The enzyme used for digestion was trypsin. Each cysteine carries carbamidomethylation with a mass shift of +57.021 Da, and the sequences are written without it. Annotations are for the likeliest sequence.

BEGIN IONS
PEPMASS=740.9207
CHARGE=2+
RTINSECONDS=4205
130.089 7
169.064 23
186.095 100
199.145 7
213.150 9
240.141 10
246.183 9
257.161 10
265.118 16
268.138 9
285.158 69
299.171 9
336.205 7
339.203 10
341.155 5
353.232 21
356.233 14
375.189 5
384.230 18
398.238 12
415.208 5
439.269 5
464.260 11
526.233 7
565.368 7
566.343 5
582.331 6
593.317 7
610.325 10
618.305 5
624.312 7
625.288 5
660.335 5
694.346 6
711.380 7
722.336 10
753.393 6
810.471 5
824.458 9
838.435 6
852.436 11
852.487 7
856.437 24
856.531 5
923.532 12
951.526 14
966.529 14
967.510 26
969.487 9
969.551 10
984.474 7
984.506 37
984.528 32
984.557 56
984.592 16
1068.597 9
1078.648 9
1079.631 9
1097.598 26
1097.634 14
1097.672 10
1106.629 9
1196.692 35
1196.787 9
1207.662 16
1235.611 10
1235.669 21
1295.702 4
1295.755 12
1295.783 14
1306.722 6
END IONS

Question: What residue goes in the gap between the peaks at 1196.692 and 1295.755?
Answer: The residue matching the gap of 99.063 is valine (V), residue mass 99.068.

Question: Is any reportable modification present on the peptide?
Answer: Nope.

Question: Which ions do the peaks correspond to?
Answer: y_2 (246.18), y_8 (984.56), y_9 (1097.63), y_10 (1196.69), y_11 (1295.76), b_3 (285.16), b_4 (384.23), b_10 (1106.63), b_11 (1235.67), y_8-H2O (966.53), y_8-NH3 (967.51), y_9-H2O (1079.63), b_2-NH3 (169.06), a_3 (257.16), a_4 (356.23), internal PVR (353.23)

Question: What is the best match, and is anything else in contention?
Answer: {"GQVVIPVRQEEVK": "firm"}

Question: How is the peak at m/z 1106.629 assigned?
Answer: The identity of the m/z 1106.629 peak is b_10: the first 10 residues (GQVVIPVRQE), charge 1+.

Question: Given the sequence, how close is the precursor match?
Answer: Compared with the calculated m/z (740.9277), the error amounts to -9.5 ppm.

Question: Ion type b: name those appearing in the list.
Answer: b3, b4, b10 and b11.

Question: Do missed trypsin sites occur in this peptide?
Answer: The number of missed sites is 1: after R8.